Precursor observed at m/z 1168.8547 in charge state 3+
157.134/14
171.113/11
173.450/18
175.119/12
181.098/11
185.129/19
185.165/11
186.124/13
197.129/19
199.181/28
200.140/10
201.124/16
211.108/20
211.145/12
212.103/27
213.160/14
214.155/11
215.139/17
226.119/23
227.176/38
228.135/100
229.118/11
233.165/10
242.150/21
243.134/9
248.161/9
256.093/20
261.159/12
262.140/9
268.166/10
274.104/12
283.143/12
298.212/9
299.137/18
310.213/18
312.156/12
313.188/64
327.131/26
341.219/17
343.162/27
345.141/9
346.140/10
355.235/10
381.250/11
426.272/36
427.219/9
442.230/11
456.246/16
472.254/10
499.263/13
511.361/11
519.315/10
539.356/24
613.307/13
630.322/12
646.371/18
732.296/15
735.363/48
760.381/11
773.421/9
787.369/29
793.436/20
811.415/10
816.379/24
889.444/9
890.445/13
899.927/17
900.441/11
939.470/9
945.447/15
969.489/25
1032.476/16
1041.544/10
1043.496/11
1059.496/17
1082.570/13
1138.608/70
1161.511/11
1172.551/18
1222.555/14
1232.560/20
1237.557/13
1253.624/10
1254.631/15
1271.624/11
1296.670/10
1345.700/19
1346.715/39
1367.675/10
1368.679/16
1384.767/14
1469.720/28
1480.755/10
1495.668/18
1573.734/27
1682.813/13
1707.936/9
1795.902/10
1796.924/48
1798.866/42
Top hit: DGTAFYYTLPNSGNFDFVSWYNANFNHSAGK - 0.90
Mods: none; Elemental formula: C162H214N40O49; Calculated monoisotopic mass: 3503.5483 Da; Precursor error: -1.7 ppm; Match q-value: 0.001; Taxon: Fusobacterium nucleatum; Observed mass: 3503.542 Da; Order taken from the database: D1-T3, F5-L9, P10-V18, S19-W20, A23-N24, H27-K31
Assigned peaks: 186.124 [y2-H2O] | 256.093 [b3-H2O] | 274.104 [b3] | 327.131 [b4-H2O] | 345.141 [b4] | 499.263 [y5] | 613.307 [y6] | 760.381 [y7] | 945.447 [y9] | 1032.476 [b9] | 1059.496 [y10] | 1222.555 [y11] | 1495.668 [y13]

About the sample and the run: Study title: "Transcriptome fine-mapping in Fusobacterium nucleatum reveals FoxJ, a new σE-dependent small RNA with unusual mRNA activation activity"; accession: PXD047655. The sample material stems from Fusobacterium nucleatum subsp. nucleatum ATCC 23726. Conditions of this sample: strain: ATCC 23726; material: cells; genome: NZ_CP028109.1. Digestion of the proteins employed trypsin. Instrument used: Orbitrap Fusion. Fragmentation used: HCD.